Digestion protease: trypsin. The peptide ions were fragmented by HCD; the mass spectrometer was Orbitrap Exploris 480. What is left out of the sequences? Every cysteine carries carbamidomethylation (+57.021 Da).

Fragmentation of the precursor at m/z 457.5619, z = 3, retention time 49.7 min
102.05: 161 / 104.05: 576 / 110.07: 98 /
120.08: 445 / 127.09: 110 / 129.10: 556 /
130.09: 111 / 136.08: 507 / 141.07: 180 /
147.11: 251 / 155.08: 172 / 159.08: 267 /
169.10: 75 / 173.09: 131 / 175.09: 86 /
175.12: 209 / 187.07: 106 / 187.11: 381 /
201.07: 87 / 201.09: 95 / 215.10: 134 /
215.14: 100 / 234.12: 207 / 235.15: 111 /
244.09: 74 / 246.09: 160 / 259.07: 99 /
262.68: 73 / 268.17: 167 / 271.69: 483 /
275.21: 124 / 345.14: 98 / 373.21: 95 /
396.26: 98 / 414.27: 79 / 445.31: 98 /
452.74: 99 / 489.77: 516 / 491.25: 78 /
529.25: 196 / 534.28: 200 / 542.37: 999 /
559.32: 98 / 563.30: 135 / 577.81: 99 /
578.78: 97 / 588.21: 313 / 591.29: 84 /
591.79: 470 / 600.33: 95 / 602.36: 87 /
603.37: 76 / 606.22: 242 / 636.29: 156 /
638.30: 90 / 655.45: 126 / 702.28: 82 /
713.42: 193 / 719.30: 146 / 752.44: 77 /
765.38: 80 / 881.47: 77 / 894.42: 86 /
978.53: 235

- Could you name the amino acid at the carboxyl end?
  Lysine, symbol K.

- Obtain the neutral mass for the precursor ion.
  First m/z − 1.00728, then × 3: 1369.664 Da.

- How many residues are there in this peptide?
  It contains 11 residues.

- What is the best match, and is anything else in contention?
  MNFPENVKYTK (secure, 99%)

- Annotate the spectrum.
  y1 +K 147.11, y7 881.47, y8 +P 978.53, y8²⁺ 489.77, y9²⁺ +F 563.30, b2 +MN 246.09, y1-H2O 129.10, y1-NH3 130.09, immonium E 102.05, immonium M 104.05, immonium F 120.08, immonium Y 136.08

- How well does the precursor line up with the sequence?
  Calculated m/z 457.5640 implies an error of -4.5 ppm.

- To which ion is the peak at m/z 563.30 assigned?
  m/z: 563.30 | Ion: y9²⁺ | Description: the last 9 residues (FPENVKYTK), charge 2+

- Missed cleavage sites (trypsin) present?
  1 skipped, after K8.

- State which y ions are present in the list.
  y1, y7, y8 and y9.